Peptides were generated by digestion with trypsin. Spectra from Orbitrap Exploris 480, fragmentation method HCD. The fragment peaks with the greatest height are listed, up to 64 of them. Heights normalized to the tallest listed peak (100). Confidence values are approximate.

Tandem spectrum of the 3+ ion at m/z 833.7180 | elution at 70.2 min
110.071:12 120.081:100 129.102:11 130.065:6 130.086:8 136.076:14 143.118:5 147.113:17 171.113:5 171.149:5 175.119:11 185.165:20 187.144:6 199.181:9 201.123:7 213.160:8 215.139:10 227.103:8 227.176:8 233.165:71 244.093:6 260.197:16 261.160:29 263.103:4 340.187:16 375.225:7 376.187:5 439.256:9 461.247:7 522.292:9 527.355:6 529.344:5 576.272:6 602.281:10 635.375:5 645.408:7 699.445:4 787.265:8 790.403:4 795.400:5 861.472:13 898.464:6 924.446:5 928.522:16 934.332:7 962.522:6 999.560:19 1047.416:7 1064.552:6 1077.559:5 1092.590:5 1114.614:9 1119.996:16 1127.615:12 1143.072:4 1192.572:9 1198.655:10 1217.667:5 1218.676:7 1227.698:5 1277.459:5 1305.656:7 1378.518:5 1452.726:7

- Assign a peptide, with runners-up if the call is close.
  {"FLSGEC[Carbamidomethyl]DTHFIDDTPELFDIK": "99%"}

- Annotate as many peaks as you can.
    120.081 imm(F)
  233.165 a2+
  261.160 b2+
  147.113 y1+
  1119.996 y19++
  260.197 y2+
  340.187 internal-PEL
  861.472 y7+
  110.071 imm(H)
  129.102 y1-H2O+
  602.281 internal-PELFD
  1192.572 y10+
  522.292 y4+
  227.103 internal-PE
  130.086 y1-NH3+
  1452.726 y12+
  375.225 y3+
  1305.656 y11+
  1047.416 b9+
  201.123 internal-LS
  962.522 y8+
  795.400 y13++
  635.375 y5+
  376.187 internal-FID
  263.103 internal-FD